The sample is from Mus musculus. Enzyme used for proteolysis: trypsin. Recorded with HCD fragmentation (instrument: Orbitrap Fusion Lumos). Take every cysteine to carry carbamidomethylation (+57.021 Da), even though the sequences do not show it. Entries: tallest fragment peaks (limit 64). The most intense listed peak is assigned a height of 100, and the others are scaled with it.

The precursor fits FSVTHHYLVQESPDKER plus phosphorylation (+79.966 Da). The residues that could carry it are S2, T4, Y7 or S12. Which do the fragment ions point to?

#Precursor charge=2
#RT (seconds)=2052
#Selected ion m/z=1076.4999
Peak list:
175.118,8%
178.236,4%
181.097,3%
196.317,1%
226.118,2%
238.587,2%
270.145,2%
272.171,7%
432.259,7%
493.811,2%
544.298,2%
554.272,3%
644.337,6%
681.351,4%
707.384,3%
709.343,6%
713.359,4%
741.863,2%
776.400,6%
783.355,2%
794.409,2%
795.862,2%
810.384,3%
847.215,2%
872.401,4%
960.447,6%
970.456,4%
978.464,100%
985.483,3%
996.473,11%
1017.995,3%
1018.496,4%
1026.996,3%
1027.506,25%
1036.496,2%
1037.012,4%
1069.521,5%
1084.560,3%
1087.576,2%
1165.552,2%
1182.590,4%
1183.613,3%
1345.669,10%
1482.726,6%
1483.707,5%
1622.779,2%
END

It is on S12, making the peptide FSVTHHYLVQES[Phospho]PDKER. The assignment to S12 agrees with b7 at 872.401, b8 at 985.483 and b9 at 1084.560, while the assignment to Y7 does not. The signal assigned to b6 at 709.343, b7 at 872.401 and b8 at 985.483 is compatible with S12 and not with T4. For b6 at 709.343, b7 at 872.401 and b8 at 985.483, S12 gives a match and placement on S2 gives none.

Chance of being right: 99%
Fragment ions:
175.12	y1
432.26	y3
554.27	b5-H2O
644.34	y5
681.35	a6
709.34	b6
713.36	y6-H3PO4
741.86	y12-H3PO4 2+
810.38	y13-H3PO4 2+
872.40	b7
970.46	y8-H3PO4
985.48	b8
1027.51	p-H3PO4 2+
1069.52	y9-H3PO4
1084.56	b9
1182.59	y10-H3PO4
1345.67	y11-H3PO4
1482.73	y12-H3PO4
1622.78	b14-H3PO4